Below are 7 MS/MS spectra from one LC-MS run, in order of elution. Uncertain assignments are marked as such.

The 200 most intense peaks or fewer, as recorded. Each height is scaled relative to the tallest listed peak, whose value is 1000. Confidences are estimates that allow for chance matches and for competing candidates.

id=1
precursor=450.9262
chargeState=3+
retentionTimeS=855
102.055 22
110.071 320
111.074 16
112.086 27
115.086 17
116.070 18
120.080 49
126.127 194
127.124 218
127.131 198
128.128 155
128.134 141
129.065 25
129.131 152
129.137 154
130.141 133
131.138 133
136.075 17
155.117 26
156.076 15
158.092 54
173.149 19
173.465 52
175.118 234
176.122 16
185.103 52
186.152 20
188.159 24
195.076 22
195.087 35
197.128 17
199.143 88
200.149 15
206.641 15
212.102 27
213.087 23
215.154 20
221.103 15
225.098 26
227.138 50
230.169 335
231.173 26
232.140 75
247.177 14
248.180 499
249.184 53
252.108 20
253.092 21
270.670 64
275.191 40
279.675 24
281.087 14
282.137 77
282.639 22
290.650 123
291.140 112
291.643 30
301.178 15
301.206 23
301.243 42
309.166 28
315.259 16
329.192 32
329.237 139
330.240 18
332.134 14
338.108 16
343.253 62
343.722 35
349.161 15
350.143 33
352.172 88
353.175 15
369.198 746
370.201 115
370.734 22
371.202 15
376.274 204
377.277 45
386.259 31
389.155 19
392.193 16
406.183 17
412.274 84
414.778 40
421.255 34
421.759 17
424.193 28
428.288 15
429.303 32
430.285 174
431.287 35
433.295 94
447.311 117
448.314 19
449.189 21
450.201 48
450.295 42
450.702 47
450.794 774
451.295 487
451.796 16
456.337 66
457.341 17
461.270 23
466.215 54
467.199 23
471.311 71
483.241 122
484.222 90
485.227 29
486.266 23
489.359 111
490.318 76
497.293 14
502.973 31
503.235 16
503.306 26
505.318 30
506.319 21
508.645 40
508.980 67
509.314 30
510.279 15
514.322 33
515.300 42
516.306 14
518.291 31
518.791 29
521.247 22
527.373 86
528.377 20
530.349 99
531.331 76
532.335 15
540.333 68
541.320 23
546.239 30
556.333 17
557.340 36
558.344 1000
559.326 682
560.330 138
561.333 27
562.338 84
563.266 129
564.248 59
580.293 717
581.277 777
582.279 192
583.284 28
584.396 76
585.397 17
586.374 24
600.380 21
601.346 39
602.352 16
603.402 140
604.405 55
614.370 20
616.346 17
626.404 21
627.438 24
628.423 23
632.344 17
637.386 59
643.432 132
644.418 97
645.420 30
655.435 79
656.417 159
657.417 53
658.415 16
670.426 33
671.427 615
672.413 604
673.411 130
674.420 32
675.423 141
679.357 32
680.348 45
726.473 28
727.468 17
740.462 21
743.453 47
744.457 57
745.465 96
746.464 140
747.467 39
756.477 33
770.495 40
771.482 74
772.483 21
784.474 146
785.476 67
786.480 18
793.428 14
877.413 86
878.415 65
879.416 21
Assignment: (+229.16)-VTQLVPN(+0.98)HGR
ID confidence: strong, 95%
Fragment matches:
b3	558.344
y5	581.277
y3	369.198
b4	671.427
cleaved tag	230.169
immonium H	110.071
y1	175.118
tag reporter	127.124
tag reporter	127.131
tag reporter	126.127
y5 isotope	582.279
b2	430.285
tag reporter	128.128
tag reporter	129.137
tag reporter	129.131
tag reporter	128.134
b1	329.237
tag reporter	131.138
tag reporter	130.141
a4	643.432
y3 isotope	370.201
y5^2	291.140
a3	530.349
y4	484.222
y3-NH3	352.172
b2-H2O	412.274
y2	232.140
b3-H2O	540.333
y5-NH3	564.248
y1-NH3	158.092
y4-H2O	466.215
y3^2	185.103
y6	680.348
a1	301.243
b5	770.495
b2 isotope	431.287
int. HG	195.087
int. PN(+0.98)H	350.143
y5^2 isotope	291.643
y4 isotope	485.227
y5 2nd isotope	583.284
immonium R-NH3	112.086
cleaved tag isotope	231.173
int. N(+0.98)H-CO	225.098
y4-NH3	467.199
b3-NH3	541.320
int. PN(+0.98)	213.087
int. N(+0.98)H	253.092
b1 isotope	330.240
int. VP	197.128
y1 isotope	176.122
immonium H isotope	111.074
y3-NH3 isotope	353.175
y3 2nd isotope	371.202
y7	793.428

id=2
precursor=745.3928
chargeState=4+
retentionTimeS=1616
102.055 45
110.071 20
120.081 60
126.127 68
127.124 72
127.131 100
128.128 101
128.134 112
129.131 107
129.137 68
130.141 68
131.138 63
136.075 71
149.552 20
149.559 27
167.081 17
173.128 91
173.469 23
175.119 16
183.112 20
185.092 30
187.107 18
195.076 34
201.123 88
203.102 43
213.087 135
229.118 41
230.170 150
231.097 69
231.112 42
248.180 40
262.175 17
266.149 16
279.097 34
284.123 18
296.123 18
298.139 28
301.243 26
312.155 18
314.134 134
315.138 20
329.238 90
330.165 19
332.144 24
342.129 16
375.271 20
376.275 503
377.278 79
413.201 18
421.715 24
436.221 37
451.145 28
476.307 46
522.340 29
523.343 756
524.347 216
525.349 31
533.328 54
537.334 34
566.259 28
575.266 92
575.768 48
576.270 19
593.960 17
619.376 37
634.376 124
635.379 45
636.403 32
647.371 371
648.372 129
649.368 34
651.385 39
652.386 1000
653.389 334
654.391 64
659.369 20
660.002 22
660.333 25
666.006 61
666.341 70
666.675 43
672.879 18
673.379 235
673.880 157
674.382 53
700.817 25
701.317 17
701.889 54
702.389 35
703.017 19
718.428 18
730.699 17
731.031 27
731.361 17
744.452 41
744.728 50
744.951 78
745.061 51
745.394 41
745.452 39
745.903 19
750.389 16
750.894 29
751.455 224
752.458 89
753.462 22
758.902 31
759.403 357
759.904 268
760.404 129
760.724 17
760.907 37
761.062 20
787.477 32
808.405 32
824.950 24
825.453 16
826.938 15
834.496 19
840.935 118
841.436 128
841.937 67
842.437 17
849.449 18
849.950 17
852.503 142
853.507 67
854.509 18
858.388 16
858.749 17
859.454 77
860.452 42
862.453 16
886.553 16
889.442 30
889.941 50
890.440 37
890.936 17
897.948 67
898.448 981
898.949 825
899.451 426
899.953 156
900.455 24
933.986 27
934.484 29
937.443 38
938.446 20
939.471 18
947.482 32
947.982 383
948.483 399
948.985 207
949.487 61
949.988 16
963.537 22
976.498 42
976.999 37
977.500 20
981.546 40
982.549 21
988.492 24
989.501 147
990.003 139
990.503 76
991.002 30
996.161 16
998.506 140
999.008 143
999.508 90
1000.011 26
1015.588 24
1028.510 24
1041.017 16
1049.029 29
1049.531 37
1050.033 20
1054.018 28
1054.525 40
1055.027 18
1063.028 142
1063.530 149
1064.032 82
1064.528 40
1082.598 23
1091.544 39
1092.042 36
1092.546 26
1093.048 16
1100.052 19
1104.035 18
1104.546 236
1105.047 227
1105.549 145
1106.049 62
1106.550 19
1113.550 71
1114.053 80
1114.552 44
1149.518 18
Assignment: (+229.16)-VFGNPDEK(+229.16)GDYDVTETVEFK(+229.16) selected as M+2
ID confidence: very strong, 99%
Fragment matches:
y3	652.386
b12^2	898.448
b12^2 isotope	898.949
y2	523.343
y1	376.275
b12^2 2nd isotope	899.451
b13^2 isotope	948.483
b13^2	947.982
b4	647.371
b10^2	759.403
y3 isotope	653.389
b10^2 isotope	759.904
b16-H2O^2	1104.546
b8^2	673.379
b16-H2O^2 isotope	1105.047
y4	751.455
y2 isotope	524.347
b13^2 2nd isotope	948.985
b8^2 isotope	673.880
b12^2 3rd isotope	899.953
cleaved tag	230.170
b15^2 isotope	1063.530
b14-H2O^2	989.501
b16-H2O^2 2nd isotope	1105.549
b14^2 isotope	999.008
y5	852.503
b15^2	1063.028
b14^2	998.506
b14-H2O^2 isotope	990.003
int. PD	213.087
int. TET-H2O	314.134
b10^2 2nd isotope	760.404
b4 isotope	648.372
b11^2 isotope	841.436
y3-H2O	634.376
b11^2	840.935
tag reporter	128.134
tag reporter	129.131
tag reporter	128.128
tag reporter	127.131
int. VT-CO	173.128
b1	329.238
b14^2 2nd isotope	999.508
y4 isotope	752.458
int. VT	201.123
b15^2 2nd isotope	1064.032
b16^2 isotope	1114.053
y1 isotope	377.278
b6	859.454
b14-H2O^2 2nd isotope	990.503
tag reporter	127.124
immonium Y	136.075
b16^2	1113.550
int. TE	231.097
tag reporter	126.127
tag reporter	129.137
tag reporter	130.141
b11^2 2nd isotope	841.937
y5 isotope	853.507
y3 2nd isotope	654.391
tag reporter	131.138
b16-H2O^2 3rd isotope	1106.049
b13^2 3rd isotope	949.487
immonium F	120.081
b3	533.328
b9^2	701.889
b8^2 2nd isotope	674.382
b12-NH3^2	889.941
b2	476.307
y3-H2O isotope	635.379
immonium E	102.055
b16^2 2nd isotope	1114.552
int. TE-CO	203.102
b6 isotope	860.452
int. VE	229.118
y6	981.546
b15-H2O^2 isotope	1054.525
b15^2 3rd isotope	1064.528
a4	619.376
b10^2 3rd isotope	760.907
b12-NH3^2 isotope	890.440
b9^2 isotope	702.389
int. DY	279.097
y2 2nd isotope	525.349
b14-H2O^2 3rd isotope	991.002
b12-H2O^2	889.442
int. PD-CO	185.092
b10-NH3^2	750.894
b15-H2O^2	1054.018
int. GDYD	451.145
a1	301.243
b14^2 3rd isotope	1000.011
int. TET	332.144
b7	988.492
y7	1082.598
y6-H2O	963.537
y4 2nd isotope	753.462
y6 isotope	982.549
int. VT-H2O	183.112
int. TET-H2O isotope	315.138
int. VTE	330.165
y5-H2O	834.496
int. VTE-H2O	312.155
b13-NH3^2	939.471
y5 2nd isotope	854.509
b15-H2O^2 2nd isotope	1055.027
b12-NH3^2 2nd isotope	890.936
y2^2	262.175
b11^2 3rd isotope	842.437
int. PDE	342.129

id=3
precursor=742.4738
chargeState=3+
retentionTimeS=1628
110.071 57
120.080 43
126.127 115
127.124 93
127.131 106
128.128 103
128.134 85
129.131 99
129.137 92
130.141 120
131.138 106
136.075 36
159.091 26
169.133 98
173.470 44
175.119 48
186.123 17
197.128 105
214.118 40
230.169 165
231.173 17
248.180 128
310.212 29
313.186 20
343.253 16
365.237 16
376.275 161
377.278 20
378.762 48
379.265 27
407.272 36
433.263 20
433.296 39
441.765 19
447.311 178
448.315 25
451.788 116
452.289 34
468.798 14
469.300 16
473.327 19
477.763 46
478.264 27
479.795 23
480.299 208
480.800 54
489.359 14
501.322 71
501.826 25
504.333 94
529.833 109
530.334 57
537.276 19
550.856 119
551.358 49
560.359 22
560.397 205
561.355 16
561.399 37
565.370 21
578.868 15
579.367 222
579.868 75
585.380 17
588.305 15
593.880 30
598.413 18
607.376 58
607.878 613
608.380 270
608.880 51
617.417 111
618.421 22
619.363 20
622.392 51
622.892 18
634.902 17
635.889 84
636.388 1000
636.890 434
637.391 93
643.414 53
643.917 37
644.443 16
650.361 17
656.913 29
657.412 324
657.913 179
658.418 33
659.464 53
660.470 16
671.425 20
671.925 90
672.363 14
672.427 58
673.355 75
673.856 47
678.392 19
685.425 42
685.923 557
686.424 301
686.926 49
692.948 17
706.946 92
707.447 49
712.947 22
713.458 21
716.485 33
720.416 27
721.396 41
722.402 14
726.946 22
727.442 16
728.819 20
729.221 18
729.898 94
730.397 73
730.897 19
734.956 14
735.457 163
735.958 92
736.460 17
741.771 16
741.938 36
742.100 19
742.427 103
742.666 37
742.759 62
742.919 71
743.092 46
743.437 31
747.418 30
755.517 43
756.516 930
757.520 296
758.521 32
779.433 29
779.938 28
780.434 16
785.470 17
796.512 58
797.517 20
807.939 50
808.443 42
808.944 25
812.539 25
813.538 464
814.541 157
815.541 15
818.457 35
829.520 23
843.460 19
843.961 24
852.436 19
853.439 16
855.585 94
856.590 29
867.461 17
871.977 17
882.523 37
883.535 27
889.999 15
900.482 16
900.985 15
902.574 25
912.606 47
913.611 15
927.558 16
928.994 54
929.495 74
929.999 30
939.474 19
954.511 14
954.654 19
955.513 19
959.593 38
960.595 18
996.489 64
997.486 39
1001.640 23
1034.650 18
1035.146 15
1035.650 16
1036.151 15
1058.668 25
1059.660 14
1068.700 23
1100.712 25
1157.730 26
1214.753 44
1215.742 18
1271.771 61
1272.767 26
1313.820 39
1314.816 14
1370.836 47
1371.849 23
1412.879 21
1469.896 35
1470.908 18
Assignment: (+229.16)-K(+229.16)LSD(+57.02)VVNVVPVIAK(+229.16)
ID confidence: moderate, 70%
Fragment matches:
b7^2	636.388
y5	756.516
b8^2	685.923
b7^2 isotope	636.890
b8^2 isotope	686.424
y5 isotope	757.520
b6^2	579.367
b4^2	480.299
y3	560.397
y2	447.311
cleaved tag	230.169
b9^2	735.457
y1	376.275
tag reporter	130.141
tag reporter	126.127
b5^2	529.833
tag reporter	131.138
tag reporter	127.131
int. VP	197.128
tag reporter	128.128
tag reporter	129.131
int. VP-CO	169.133
y6	855.585
b7^2 2nd isotope	637.391
tag reporter	127.124
tag reporter	129.137
b9^2 isotope	735.958
tag reporter	128.134
b6^2 isotope	579.868
b7	1271.771
b5^2 isotope	530.334
b4^2 isotope	480.800
y4	659.464
b8^2 2nd isotope	686.926
y5^2	378.762
b8	1370.836
int. VN	214.118
b4	959.593
y3 isotope	561.399
b9	1469.896
y5 2nd isotope	758.521
y6 isotope	856.590
int. PVI	310.212
y5^2 isotope	379.265
b6	1157.730
b7 isotope	1272.767
b5	1058.668
y2 isotope	448.315
b8 isotope	1371.849
y8	1068.700
b9-NH3^2	726.946
int. VVN	313.186
y1 isotope	377.278
y7	954.654
b9 isotope	1470.908
b4 isotope	960.595
int. VN-CO	186.123
cleaved tag isotope	231.173
b9^2 2nd isotope	736.460
y4 isotope	660.470
b9-NH3^2 isotope	727.442

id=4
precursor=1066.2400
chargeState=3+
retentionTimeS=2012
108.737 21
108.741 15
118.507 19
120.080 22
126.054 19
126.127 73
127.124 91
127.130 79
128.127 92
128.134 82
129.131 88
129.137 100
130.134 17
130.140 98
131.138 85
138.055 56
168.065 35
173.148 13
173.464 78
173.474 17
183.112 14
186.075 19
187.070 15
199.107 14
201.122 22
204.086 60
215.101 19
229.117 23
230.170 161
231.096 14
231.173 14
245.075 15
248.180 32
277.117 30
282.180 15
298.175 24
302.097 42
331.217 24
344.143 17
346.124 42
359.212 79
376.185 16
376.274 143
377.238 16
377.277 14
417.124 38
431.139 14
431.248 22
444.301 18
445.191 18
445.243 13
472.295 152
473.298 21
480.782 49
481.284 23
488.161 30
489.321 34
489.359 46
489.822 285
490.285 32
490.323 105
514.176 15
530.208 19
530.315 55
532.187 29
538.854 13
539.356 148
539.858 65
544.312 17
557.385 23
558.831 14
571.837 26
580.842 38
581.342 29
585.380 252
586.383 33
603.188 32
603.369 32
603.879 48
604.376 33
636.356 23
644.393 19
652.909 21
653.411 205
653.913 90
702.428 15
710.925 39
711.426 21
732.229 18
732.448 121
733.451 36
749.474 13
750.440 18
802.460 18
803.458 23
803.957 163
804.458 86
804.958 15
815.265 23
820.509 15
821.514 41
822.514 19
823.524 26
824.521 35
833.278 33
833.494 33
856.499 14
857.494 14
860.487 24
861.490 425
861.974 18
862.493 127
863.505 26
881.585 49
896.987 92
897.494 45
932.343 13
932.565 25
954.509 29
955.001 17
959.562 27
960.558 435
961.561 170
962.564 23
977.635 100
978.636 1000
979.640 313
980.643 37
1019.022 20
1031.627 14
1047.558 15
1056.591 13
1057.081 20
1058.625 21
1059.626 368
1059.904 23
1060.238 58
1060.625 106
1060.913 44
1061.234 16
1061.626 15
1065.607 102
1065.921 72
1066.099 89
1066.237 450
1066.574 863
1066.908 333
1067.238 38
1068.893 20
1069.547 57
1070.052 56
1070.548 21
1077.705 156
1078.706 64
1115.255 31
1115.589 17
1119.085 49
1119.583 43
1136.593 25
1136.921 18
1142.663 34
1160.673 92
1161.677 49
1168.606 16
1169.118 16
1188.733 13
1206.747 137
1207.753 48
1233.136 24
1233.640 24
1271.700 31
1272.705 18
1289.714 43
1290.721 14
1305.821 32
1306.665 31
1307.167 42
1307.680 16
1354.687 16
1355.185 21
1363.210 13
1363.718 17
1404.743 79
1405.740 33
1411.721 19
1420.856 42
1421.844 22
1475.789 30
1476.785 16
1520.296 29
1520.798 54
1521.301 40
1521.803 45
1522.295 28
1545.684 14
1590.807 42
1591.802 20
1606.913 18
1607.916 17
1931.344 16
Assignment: (+229.16)-ELIFEVVTEDADGEDVEVPYIK(+229.16)AR selected as M+2
ID confidence: strong, 90%
Fragment matches:
b6	960.558
b5	861.490
b7	1059.626
b3	585.380
b6 isotope	961.561
cleaved tag	230.170
b2	472.295
b5 isotope	862.493
b4	732.448
b7 isotope	1060.625
tag reporter	129.137
tag reporter	130.140
b8	1160.673
tag reporter	128.127
tag reporter	127.124
tag reporter	129.131
tag reporter	131.138
tag reporter	128.134
b1	359.212
tag reporter	127.130
b10	1404.743
tag reporter	126.127
b8 isotope	1161.677
b9	1289.714
int. DAD	302.097
b12	1590.807
int. TED	346.124
int. DGED	417.124
b4 isotope	733.451
b8-H2O	1142.663
b3 isotope	586.383
b10 isotope	1405.740
a5	833.494
b9-H2O	1271.700
b11	1475.789
a6	932.565
a1	331.217
a3	557.385
b6 2nd isotope	962.564
immonium F	120.080
b2 isotope	473.298
b12 isotope	1591.802
b9-H2O isotope	1272.705
a2	444.301
int. VTED	445.191
tag reporter	130.134
int. EDV	344.143
b11 isotope	1476.785
int. FEV	376.185
b7 2nd isotope	1061.626
int. EDAD	431.139
b9 isotope	1290.721
a7	1031.627
cleaved tag isotope	231.173

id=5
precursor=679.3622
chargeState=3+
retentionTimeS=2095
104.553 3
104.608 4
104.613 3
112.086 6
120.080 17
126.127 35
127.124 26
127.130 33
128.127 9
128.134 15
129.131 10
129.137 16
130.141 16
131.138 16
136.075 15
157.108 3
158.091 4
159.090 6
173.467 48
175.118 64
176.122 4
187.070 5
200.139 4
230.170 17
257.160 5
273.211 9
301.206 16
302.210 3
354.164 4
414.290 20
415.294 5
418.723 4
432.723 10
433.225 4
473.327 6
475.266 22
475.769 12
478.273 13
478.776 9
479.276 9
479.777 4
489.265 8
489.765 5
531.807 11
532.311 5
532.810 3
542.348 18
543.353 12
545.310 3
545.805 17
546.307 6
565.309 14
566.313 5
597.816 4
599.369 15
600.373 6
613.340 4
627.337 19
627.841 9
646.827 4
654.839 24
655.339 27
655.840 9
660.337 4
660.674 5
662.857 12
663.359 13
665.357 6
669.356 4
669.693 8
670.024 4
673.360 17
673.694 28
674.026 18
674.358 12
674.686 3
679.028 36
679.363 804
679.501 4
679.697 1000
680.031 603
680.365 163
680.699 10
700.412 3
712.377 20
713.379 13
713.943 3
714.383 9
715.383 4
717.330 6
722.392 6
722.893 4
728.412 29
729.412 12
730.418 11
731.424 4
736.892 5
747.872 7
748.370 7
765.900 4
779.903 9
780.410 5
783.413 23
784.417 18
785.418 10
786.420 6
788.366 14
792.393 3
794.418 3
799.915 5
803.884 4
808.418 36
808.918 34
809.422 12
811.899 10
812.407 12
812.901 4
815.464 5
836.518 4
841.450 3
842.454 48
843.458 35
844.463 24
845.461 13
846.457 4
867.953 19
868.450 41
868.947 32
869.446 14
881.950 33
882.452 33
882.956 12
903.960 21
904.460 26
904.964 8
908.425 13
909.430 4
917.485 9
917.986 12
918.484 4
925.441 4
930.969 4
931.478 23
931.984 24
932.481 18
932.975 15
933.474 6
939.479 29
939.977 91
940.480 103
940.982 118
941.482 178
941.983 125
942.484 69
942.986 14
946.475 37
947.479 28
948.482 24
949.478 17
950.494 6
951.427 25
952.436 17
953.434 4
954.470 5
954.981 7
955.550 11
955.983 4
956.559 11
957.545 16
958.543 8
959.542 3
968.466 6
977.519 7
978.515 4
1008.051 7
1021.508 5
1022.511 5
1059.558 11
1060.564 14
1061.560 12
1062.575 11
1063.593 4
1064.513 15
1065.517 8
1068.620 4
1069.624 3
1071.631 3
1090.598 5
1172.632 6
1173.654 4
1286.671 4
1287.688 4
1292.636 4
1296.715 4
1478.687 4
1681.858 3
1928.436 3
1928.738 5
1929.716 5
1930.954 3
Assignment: no peptide assigned

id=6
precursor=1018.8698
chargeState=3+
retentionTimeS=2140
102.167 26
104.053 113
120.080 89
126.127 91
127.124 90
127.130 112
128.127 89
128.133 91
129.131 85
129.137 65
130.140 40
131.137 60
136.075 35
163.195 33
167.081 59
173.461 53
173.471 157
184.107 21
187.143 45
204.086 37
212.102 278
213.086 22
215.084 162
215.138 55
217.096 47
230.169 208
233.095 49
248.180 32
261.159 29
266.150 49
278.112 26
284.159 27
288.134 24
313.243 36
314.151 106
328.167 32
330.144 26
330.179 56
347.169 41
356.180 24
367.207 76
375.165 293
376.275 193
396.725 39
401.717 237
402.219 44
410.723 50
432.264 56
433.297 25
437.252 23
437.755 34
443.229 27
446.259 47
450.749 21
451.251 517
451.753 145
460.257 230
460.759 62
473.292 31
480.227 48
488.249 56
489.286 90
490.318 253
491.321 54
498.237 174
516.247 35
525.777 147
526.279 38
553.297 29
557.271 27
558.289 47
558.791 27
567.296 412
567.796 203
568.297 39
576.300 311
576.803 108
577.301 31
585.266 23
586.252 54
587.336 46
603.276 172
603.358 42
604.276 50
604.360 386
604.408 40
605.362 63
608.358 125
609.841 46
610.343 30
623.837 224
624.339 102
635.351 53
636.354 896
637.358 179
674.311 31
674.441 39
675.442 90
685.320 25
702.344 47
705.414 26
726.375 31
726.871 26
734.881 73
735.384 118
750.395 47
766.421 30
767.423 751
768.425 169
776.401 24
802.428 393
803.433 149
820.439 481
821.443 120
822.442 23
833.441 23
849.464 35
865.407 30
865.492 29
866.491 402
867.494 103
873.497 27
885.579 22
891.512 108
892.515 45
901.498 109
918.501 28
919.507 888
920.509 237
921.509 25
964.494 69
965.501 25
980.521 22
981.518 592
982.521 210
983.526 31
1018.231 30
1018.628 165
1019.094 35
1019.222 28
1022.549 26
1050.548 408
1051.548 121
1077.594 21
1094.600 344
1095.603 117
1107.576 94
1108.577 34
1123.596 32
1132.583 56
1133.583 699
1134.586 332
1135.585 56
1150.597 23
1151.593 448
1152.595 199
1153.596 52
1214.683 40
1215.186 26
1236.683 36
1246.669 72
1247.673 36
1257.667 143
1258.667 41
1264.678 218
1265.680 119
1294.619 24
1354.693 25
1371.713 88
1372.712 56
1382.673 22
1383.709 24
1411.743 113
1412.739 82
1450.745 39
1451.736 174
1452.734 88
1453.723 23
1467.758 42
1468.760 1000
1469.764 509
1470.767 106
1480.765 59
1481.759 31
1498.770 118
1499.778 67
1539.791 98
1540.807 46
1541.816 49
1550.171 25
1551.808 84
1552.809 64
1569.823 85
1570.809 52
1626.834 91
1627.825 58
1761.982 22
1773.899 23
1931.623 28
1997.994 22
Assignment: (+229.16)-TTGFPSVMTIFSAP(+15.99)NYLDVYNNK(+229.16) selected as M+1
ID confidence: strong, 90%
Fragment matches:
b4	636.354
b7	919.507
y4	767.423
b9-H2O	1133.583
y6	981.518
b6	820.439
b9	1151.593
b8	1050.548
y5	866.491
b6-H2O	802.428
y3	604.360
y7	1094.600
b9-H2O isotope	1134.586
y2	490.318
b7 isotope	920.509
b10	1264.678
y6 isotope	982.521
cleaved tag	230.169
b9 isotope	1152.595
y1	376.275
b4 isotope	637.358
y4 isotope	768.425
int. MT-H2O	215.084
b6-H2O isotope	803.433
y8	1257.667
a4	608.358
b8 isotope	1051.548
b6 isotope	821.443
b10 isotope	1265.680
b12	1498.770
y7 isotope	1095.603
b11	1411.743
immonium M	104.053
tag reporter	127.130
b7-H2O	901.498
a7	891.512
y5 isotope	867.494
tag reporter	128.133
tag reporter	126.127
b3	489.286
tag reporter	127.124
tag reporter	128.127
immonium F	120.080
y9	1371.713
tag reporter	129.131
b13	1569.823
b13-H2O	1551.808
b11 isotope	1412.739
b10-H2O	1246.669
y6-NH3	964.494
b12 isotope	1499.778
tag reporter	129.137
b13-H2O isotope	1552.809
y3 isotope	605.362
tag reporter	131.137
b12-H2O	1480.765
b2	432.264
y9 isotope	1372.712
b9-H2O 2nd isotope	1135.585
int. TI	215.138
y2 isotope	491.321
b9 2nd isotope	1153.596
a13	1541.816
int. PSV-H2O	266.150
int. MT	233.095
y4-NH3	750.395
y3-NH3	587.336
a7 isotope	892.515
int. TI-CO	187.143
y8 isotope	1258.667
tag reporter	130.140
a10	1236.683
b10-H2O isotope	1247.673
immonium Y	136.075
int. PSVMT	516.247
y5-NH3	849.464
a9	1123.596
y2-NH3	473.292
y6 2nd isotope	983.526
b12-H2O isotope	1481.759
int. IF	261.159
int. PSV	284.159
int. NY	278.112
a8	1022.549
b7 2nd isotope	921.509
y9-NH3	1354.693
y6-NH3 isotope	965.501
b6 2nd isotope	822.442

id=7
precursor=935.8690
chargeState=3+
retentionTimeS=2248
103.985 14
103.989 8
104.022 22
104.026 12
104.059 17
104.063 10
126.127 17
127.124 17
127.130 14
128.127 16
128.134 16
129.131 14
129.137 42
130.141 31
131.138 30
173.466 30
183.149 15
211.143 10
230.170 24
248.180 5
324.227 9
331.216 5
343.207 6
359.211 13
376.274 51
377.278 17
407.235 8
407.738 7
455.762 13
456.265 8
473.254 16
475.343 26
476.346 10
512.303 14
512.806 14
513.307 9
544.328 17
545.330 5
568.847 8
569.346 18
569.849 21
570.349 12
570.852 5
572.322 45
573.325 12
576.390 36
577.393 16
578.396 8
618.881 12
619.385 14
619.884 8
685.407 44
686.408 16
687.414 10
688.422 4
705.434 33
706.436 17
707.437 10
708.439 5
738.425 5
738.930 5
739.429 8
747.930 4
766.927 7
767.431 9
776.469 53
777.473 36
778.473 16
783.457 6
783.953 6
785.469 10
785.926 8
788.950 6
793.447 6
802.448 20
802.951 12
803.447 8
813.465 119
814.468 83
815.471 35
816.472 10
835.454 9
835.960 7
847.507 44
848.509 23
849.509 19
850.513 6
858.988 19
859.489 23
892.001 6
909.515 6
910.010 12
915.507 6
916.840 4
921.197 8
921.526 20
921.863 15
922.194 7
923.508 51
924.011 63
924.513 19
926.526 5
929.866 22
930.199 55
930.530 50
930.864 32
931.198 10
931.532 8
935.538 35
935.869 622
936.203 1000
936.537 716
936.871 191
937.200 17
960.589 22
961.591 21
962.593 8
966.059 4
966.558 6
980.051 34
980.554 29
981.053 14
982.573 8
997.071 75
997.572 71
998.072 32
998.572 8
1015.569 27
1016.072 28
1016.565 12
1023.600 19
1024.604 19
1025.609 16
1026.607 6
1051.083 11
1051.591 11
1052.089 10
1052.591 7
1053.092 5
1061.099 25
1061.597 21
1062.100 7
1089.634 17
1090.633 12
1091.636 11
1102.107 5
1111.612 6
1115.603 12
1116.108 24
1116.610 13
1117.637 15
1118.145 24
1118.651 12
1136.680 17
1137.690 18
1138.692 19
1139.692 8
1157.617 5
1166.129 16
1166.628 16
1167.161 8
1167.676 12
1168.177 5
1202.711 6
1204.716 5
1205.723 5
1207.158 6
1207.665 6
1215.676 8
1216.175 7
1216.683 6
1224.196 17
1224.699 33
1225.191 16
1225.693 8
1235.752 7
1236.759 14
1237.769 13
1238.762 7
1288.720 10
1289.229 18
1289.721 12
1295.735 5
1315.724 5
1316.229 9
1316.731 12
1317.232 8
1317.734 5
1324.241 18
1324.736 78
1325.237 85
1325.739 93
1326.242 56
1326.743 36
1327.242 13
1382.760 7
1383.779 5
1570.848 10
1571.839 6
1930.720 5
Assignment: (+229.16)-ENVLQPLLVSTSAIELAAETVK(+229.16) with a sodium ion in place of a proton (+21.982 Da); the site is not settled
ID confidence: strong, 90%
Fragment matches:
parent^3 isotope	936.203
parent^3 2nd isotope	936.537
parent^3	935.869
parent^3 3rd isotope	936.871
b5	813.465
b5 isotope	814.468
y17^2	997.071
y17^2 isotope	997.572
parent-NH3^3	930.199
y5	776.469
y1	376.274
parent-NH3^3 isotope	930.530
b3	572.322
y6	847.507
b4	685.407
tag reporter	129.137
y3	576.390
y5 isotope	777.473
b5 2nd isotope	815.471
y4	705.434
y9	1224.699
parent-NH3^3 2nd isotope	930.864
y17^2 2nd isotope	998.072
tag reporter	130.141
tag reporter	131.138
y2	475.343
y18^2	1061.099
cleaved tag	230.170
y19^2 isotope	1118.145
y6 isotope	848.509
parent-H2O^3	929.866
y7	960.589
y7 isotope	961.591
y18^2 isotope	1061.597
b7	1023.600
b8 2nd isotope	1138.692
b7 isotope	1024.604
y6 2nd isotope	849.509
b8 isotope	1137.690
a3	544.328
tag reporter	126.127
y1 isotope	377.278
tag reporter	127.124
b8	1136.680
y4 isotope	706.436
y21^2	1224.196
b4 isotope	686.408
tag reporter	128.134
y5 2nd isotope	778.473
y3 isotope	577.393
b2	473.254
b7 2nd isotope	1025.609
tag reporter	128.127
y19^2	1117.637
int. PL-CO	183.149
tag reporter	127.130
tag reporter	129.131
b1	359.211
b3 isotope	573.325
y19^2 2nd isotope	1118.651
int. PL	211.143
y13	1570.848
b4 2nd isotope	687.414
y4 2nd isotope	707.437
y21^3	816.472
y2 isotope	476.346
parent-NH3^3 3rd isotope	931.198
a5	785.469
y14^2	835.454
int. PLL	324.227
y13^2	785.926
y21-NH3^2	1215.676
y17^2 3rd isotope	998.572
y3 2nd isotope	578.396
y9 isotope	1225.693
y7 2nd isotope	962.593
b8 3rd isotope	1139.692
y21-NH3^2 isotope	1216.175
y18^2 2nd isotope	1062.100
b9	1235.752
y14^2 isotope	835.960
y11	1382.760
y15^2	892.001
y8	1111.612
y6 3rd isotope	850.513
b7 3rd isotope	1026.607
y21-NH3^2 2nd isotope	1216.683
y13 isotope	1571.839
a1	331.216
y4 3rd isotope	708.439
a3 isotope	545.330
y10	1295.735
b4 3rd isotope	688.422

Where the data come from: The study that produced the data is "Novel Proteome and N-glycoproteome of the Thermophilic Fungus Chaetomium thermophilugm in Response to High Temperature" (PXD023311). Sample species: Thermochaetoides thermophila. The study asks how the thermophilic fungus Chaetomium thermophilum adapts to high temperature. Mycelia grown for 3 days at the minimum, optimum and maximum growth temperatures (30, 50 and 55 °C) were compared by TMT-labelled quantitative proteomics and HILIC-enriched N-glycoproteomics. Conditions of this sample: strain: CGMCC 3.17990; material: mycelium; medium: CCM medium; time: 3 days growth; temperature: 30, 50 and 55 °C mixed in one TMT set; fraction: 10. Digest: trypsin. Precursors were fragmented using HCD; instrument: Q Exactive Plus.